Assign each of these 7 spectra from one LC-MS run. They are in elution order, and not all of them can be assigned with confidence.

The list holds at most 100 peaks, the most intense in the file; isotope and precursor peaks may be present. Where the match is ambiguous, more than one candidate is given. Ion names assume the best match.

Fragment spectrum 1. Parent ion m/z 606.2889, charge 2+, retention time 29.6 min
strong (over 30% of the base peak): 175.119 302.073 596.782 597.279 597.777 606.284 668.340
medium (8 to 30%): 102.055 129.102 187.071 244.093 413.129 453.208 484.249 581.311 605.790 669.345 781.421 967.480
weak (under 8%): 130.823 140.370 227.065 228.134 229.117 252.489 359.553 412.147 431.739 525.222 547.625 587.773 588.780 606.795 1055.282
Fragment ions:
ion	m/z
imm E	102.055
y1	175.119
internal GE	187.071
b2-NH3	227.065
b2	244.093
b4-H2O	412.147
b4-NH3	413.129
y3	453.208
y8^2	484.249
b5-H2O	525.222
y4	581.311
parent-H2O^2	596.782
parent-NH3^2	597.279
parent-NH3^2 iso1	597.777
parent^2	605.790
y5	668.340
y5 iso1	669.345
y6	781.421
y8	967.480
Interpretation: QDGEISKYDR at M+1
Chance of being right: 99%
Share of listed intensity explained: 75%
Bond coverage: 6 of 9
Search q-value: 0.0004
Protein match: DUF1934 domain-containing protein (BSQ49_02475, A0A3S6QSC4)
Taxon: Liquorilactobacillus hordei

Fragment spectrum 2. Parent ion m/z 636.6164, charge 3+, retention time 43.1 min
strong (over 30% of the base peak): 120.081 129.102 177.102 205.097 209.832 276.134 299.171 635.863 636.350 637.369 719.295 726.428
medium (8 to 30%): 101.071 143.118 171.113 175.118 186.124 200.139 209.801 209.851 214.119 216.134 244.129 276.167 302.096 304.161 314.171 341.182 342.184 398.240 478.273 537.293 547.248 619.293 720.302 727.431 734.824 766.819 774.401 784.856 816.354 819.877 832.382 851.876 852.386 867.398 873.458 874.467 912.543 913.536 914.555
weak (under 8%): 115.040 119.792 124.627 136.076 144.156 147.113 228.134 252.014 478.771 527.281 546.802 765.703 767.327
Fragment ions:
ion	m/z
imm F	120.081
internal AV-CO	143.118
internal AV	171.113
y1	175.118
a2	177.102
internal VN-CO	186.124
b2	205.097
internal VN	214.119
b3	276.134
y2	304.161
y4	547.248
y6	719.295
y6 iso1	720.302
y13-CH4SO^2	734.824
y13^2	766.819
y13^2 iso1	767.327
y14^2	816.354
y15-CH4SO^2	819.877
y7	832.382
y15^2	851.876
Interpretation: GFAVNNHM[Oxidation]STIGDNEER at M+1
Chance of being right: 99%
Share of listed intensity explained: 41%
Bond coverage: 8 of 16
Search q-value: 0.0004
Protein match: Translation initiation factor IF-2 (infB, A0A3S6QUA8)
Taxon: Liquorilactobacillus hordei

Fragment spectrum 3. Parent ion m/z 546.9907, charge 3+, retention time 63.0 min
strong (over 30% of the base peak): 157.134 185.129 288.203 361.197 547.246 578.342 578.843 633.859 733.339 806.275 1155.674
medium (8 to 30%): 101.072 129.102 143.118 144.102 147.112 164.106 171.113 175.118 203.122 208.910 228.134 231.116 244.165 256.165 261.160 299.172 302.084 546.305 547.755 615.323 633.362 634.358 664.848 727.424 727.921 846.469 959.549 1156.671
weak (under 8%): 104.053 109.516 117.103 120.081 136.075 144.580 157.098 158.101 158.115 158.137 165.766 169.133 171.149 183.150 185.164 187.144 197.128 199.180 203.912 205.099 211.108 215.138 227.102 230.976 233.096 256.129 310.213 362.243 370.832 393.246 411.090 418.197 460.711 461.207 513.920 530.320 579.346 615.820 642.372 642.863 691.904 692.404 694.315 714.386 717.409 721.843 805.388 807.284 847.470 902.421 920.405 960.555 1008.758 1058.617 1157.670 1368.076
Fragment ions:
ion	m/z
imm Q	101.072
y1-H2O	129.102
y1	147.112
a2	157.134
a2 iso1	158.137
b2	185.129
b3	256.165
internal AVQ	299.172
internal PVL	310.213
y3	362.243
y10^2	578.342
y10^2 iso1	578.843
y10^2 iso2	579.346
y11-H2O^2	633.362
y11-NH3^2	633.859
y11-NH3^2 iso1	634.358
y11^2	642.372
y12^2	691.904
y12^2 iso1	692.404
y13^2	727.424
y13^2 iso1	727.921
y7	846.469
y7 iso1	847.470
y8	959.549
y8 iso1	960.555
y9	1058.617
y10	1155.674
y10 iso1	1156.671
y10 iso2	1157.670
Interpretation: ALAVQPVLEQQVSKK at M+1
Chance of being right: 99%
Share of listed intensity explained: 44%
Bond coverage: 9 of 14
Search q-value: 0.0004
Protein match: ABC transporter permease (BSQ49_01310, A0A3Q8CS35)
Taxon: Liquorilactobacillus hordei

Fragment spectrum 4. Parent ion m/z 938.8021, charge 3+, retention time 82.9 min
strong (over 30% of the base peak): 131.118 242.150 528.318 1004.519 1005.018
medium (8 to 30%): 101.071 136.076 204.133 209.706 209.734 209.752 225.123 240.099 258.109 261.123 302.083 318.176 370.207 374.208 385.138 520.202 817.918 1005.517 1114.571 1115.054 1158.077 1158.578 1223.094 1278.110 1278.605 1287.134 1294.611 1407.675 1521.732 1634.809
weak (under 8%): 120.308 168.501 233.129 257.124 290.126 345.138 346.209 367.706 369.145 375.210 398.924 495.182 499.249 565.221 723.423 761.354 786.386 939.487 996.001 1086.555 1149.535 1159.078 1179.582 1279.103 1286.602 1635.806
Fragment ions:
ion	m/z
imm Q	101.071
imm Y	136.076
y2	204.133
b2-NH3	225.123
internal YP-CO	233.129
internal QE-H2O	240.099
b2	242.150
internal QQ	257.124
internal QE	258.109
internal YP	261.123
y3	318.176
internal QES	345.138
b3	370.207
internal PYI	374.208
internal PYI iso1	375.210
b4	499.249
y5	528.318
y15^2	817.918
y18-NH3^2	996.001
y18^2	1004.519
y18^2 iso1	1005.018
y18^2 iso2	1005.517
y20^2	1114.571
y21^2	1158.077
y21^2 iso1	1158.578
y21^2 iso2	1159.078
b10	1179.582
y23-NH3^2	1278.110
y23-NH3^2 iso1	1278.605
y23-NH3^2 iso2	1279.103
y23^2	1286.602
y12	1294.611
y13	1407.675
y14	1521.732
b14	1634.809
b14 iso1	1635.806
Interpretation: LQQESGYPYIINIDTANHNNPINGK at M+1
Chance of being right: 99%
Share of listed intensity explained: 76%
Bond coverage: 13 of 24
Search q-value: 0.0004
Protein match: Ribonucleoside-diphosphate reductase (BSQ49_02845, A0A3Q8CZF3)
Taxon: Liquorilactobacillus hordei

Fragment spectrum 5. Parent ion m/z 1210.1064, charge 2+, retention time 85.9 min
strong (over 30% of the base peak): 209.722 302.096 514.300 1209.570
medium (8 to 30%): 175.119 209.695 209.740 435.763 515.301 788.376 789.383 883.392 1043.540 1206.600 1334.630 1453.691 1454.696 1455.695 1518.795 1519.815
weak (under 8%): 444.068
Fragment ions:
ion	m/z
y1	175.119
y4	514.300
y4 iso1	515.301
b8-NH3	883.392
y10	1043.540
y11	1206.600
y14	1518.795
Interpretation: VLNEC[Carbamidomethyl]GQVALQYGSSQGIPELR at M+1
Chance of being right: 55%

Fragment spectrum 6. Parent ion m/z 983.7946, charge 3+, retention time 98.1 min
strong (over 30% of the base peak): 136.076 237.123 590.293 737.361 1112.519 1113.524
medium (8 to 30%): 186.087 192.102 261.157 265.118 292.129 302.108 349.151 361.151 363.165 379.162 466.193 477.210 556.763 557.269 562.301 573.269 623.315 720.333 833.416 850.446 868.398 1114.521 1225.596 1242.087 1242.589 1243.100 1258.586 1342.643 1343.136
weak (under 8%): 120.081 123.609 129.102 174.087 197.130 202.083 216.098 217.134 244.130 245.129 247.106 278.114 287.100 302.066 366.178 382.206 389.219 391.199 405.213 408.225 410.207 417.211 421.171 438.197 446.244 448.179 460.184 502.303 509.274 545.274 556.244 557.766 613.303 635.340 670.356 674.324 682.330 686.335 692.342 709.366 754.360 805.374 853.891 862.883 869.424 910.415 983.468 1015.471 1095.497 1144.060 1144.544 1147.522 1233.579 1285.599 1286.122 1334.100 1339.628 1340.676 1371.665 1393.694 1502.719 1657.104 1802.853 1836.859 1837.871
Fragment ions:
ion	m/z
imm F	120.081
y1-H2O	129.102
imm Y	136.076
internal NS-CO	174.087
internal AN	186.087
internal PV	197.130
internal NS	202.083
internal TN	216.098
internal PF-CO	217.134
a2	237.123
y2-NH3	244.130
internal PF	245.129
b2-H2O	247.106
y2	261.157
b2	265.118
internal NY	278.114
internal ANY	349.151
b3-H2O	361.151
internal NTF	363.165
b3	379.162
internal PVAN	382.206
y3-NH3	391.199
y3	408.225
a4	438.197
b4-H2O	448.179
b4	466.193
internal NTFN	477.210
y4	509.274
internal PVANY	545.274
y9^2	556.763
y9^2 iso1	557.269
y9^2 iso2	557.766
y10^2	613.303
y5	623.315
internal PVANYH	682.330
y6	754.360
b14^2	805.374
b15-NH3^2	853.891
y7	868.398
b16-NH3^2	910.415
parent^3	983.468
y8	1015.471
y9-NH3	1095.497
y9	1112.519
y9 iso1	1113.524
y9 iso2	1114.521
b10	1147.522
y10	1225.596
y21-NH3^2	1233.579
y21^2	1242.087
y21^2 iso1	1242.589
y21^2 iso2	1243.100
y22^2	1285.599
y23-NH3^2	1334.100
y11	1339.628
y23^2	1342.643
y23^2 iso1	1343.136
y12	1502.719
b16	1836.859
b16 iso1	1837.871
Interpretation: YTNSPVANYHGEIYNLPFNMNTFNK at M+1
Chance of being right: 99%
Share of listed intensity explained: 70%
Bond coverage: 15 of 24
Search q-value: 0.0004
Protein match: UDP-galactopyranose mutase (BSQ49_00365, A0A3Q8CJE6)
Taxon: Liquorilactobacillus hordei

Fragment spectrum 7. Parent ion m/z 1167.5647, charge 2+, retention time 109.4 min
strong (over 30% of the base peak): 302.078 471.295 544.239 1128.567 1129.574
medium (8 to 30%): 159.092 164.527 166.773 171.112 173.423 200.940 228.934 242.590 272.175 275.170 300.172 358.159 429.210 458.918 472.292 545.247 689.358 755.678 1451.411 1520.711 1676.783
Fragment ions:
ion	m/z
imm W	159.092
internal IG	171.112
a2	272.175
y3	275.170
b2	300.172
internal LED	358.159
b3	429.210
y5	471.295
b4	544.239
b4 iso1	545.247
y7	689.358
y11	1128.567
y11 iso1	1129.574
Interpretation: WLEDIGVEFDPNEVSMPVGAK at M+2
Chance of being right: 90%
Share of listed intensity explained: 62%
Bond coverage: 7 of 20
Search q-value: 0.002

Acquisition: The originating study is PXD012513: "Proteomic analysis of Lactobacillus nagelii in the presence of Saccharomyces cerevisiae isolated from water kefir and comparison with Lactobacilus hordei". The sample: organism: Liquorilactobacillus hordei; strain: TMW 1.1822; material: whole culture cells; treatment: none (single culture); time: 10 hour; medium: water kefir medium. Protease used: trypsin. Instrument and fragmentation method: Q Exactive HF, HCD.